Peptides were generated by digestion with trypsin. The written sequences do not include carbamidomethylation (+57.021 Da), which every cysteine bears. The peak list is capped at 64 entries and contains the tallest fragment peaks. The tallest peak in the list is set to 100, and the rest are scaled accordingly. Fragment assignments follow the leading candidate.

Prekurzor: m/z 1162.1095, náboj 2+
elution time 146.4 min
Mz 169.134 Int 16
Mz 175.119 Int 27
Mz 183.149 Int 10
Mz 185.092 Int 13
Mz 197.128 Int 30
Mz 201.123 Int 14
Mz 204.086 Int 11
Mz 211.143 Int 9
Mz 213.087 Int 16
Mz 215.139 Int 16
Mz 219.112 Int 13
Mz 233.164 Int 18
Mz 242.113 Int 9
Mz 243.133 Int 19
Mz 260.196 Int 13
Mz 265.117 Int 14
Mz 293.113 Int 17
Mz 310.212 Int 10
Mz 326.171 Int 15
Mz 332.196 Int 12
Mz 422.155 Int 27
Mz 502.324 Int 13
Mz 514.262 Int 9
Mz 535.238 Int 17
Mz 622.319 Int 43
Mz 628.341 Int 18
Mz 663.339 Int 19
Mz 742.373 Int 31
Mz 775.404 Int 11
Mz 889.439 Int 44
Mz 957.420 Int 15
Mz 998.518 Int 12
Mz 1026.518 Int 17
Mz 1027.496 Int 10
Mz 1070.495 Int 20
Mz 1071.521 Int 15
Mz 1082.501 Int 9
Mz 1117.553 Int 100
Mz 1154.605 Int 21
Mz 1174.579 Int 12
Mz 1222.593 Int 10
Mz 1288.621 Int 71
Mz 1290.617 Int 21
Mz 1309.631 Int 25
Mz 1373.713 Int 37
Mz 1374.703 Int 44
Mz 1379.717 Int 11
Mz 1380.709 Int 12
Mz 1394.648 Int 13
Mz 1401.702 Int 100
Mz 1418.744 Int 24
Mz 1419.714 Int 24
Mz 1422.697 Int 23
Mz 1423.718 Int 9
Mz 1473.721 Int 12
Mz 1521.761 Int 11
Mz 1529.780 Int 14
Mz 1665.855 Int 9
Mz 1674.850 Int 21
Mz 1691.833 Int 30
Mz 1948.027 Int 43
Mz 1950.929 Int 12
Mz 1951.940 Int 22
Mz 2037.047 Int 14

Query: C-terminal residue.
K, that is, lysine.

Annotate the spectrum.
y(2) +IK: 260.196
y(4) +EL: 502.324
y(13)^2+: 775.404
y(16) +LRE: 1948.027
b(7): 889.439
b(9) +LD: 1117.553
b(10) +G: 1174.579
b(11) +N: 1288.621
b(12) +I: 1401.702
b(13) +K: 1529.780
b(16) +YEE: 1950.929
b(5)-NH3: 628.341
b(14)-H2O: 1674.850
a(2): 233.164
internal YEE: 422.155
internal DLRE: 514.262
internal YEEL: 535.238
b(16) 13C: 1951.940

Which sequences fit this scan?
FIDLREDLDGNIKYEELIK
Est. probability: 0.99
Alternatives: -

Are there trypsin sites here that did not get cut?
The missed-cleavage count is 2, with no cut after R5 and K13.